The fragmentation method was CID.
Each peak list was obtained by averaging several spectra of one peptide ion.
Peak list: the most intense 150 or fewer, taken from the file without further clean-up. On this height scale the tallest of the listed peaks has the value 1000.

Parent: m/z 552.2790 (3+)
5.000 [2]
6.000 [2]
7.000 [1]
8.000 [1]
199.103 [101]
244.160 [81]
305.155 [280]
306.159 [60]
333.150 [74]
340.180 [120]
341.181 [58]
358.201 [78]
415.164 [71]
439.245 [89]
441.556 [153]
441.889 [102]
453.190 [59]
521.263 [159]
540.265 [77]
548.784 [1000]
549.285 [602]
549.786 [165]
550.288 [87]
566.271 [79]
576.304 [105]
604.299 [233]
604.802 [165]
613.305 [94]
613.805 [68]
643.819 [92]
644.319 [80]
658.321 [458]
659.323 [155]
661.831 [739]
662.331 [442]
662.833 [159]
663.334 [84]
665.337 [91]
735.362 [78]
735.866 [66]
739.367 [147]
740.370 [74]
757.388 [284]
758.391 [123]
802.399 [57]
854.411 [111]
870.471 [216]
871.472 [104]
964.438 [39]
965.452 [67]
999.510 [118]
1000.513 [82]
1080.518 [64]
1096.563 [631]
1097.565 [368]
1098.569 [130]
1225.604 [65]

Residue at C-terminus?
K, that is, lysine.

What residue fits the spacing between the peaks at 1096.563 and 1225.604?
The peaks are 129.041 apart, matching glutamate (E) with residue mass 129.043.

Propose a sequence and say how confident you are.
AGGFPEPELVHYNPK
Certainty: confident
Also possible: none close

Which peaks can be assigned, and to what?
y2 +PK 244.160; y3 +N 358.201; y4 +Y 521.263; y5 +H 658.321; y6 +V 757.388; y7 +L 870.471; y8 +E 999.510; y9 +P 1096.563; y9(2+) 548.784; y10 +E 1225.604; y10(2+) 613.305; y11(2+) +P 661.831; y12(2+) +F 735.362; b4 333.150; y9-NH3(2+) 540.265; y10-H2O(2+) 604.299; a4 305.155; int. PEL 340.180; int. HYN 415.164; int. PELV 439.245; int. PEPE 453.190; int. PEPEL 566.271; int. PELVH 576.304; int. PEPELV 665.337; int. PELVHY 739.367; a4 iso1 306.159; int. PEL iso1 341.181; y9(2+) iso1 549.285; y9(2+) iso2 549.786; y9(2+) iso3 550.288; y10-H2O(2+) iso1 604.802; y10(2+) iso1 613.805; y5 iso1 659.323; y11(2+) iso1 662.331; y11(2+) iso2 662.833; y11(2+) iso3 663.334; y12(2+) iso1 735.866; int. PELVHY iso1 740.370; y6 iso1 758.391; y7 iso1 871.472; y8 iso1 1000.513; y9 iso1 1097.565; y9 iso2 1098.569

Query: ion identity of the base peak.
Peak at m/z 548.784, assigned y9(2+): the last 9 residues (PELVHYNPK), charge 2+.

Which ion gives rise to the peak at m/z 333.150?
You are looking at b4 at m/z 333.150, which corresponds to the first 4 residues (AGGF), charge 1+.

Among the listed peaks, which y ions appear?
y2, y3, y4, y5, y6, y7, y8, y9, y10, y11 and y12.

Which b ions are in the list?
b4.